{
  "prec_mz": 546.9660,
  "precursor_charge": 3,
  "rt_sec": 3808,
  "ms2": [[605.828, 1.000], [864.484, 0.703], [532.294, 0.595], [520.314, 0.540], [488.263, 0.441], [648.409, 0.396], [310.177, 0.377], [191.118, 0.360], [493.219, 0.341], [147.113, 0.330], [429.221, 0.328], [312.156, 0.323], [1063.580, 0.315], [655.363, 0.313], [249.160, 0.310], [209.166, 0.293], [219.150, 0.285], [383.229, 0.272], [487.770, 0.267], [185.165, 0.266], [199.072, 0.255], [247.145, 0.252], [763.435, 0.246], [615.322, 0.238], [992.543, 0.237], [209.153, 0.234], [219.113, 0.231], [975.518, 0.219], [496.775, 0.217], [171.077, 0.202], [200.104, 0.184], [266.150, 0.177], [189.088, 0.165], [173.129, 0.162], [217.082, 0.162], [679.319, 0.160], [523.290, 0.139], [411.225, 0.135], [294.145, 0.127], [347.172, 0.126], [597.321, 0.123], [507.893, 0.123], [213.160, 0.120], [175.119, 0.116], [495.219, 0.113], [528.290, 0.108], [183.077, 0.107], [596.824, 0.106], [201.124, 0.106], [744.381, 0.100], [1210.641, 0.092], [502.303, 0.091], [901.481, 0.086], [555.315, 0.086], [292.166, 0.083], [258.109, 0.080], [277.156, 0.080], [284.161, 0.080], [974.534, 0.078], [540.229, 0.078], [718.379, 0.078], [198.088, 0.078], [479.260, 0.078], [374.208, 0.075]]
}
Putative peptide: ESLVFAQTDKPIYK
Match confidence: confident
Modified residues: none
Error: +5.9 ppm
Bond coverage: 11 of 13
Species: Mus musculus
Precursor neutral mass: 1637.876 Da
Order not shown by the fragments: E1-S2, P11-I12
Fragment matches: 147.11 y1; 173.13 internal-SL-CO; 185.17 internal-LV-CO; 189.09 a2; 191.12 internal-FA-CO; 199.07 b2-H2O; 200.10 internal-AQ; 201.12 internal-SL; 213.16 internal-LV; 217.08 b2; 219.11 internal-FA; 219.15 internal-VF-CO; 247.15 internal-VF; 249.16 internal-IY-CO; 277.16 internal-IY; 292.17 y2-H2O; 310.18 y2; 312.16 b3-H2O; 347.17 internal-FAQ; 374.21 internal-PIY; 411.23 b4-H2O; 487.77 y8-H2O^2; 488.26 y8-NH3^2; 496.78 y8^2; 502.30 y4-H2O; 520.31 y4; 523.29 y9-H2O^2; 532.29 y9^2; 596.82 y10-H2O^2; 597.32 y10-NH3^2; 605.83 y10^2; 648.41 y5; 655.36 y11^2; 763.44 y6; 864.48 y7; 974.53 y8-H2O; 975.52 y8-NH3; 992.54 y8; 1063.58 y9; 1210.64 y10

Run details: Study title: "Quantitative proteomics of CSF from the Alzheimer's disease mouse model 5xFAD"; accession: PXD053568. Sample source (organism): Mus musculus. The protease here was trypsin. Instrument: Q Exactive HF; fragmentation: HCD.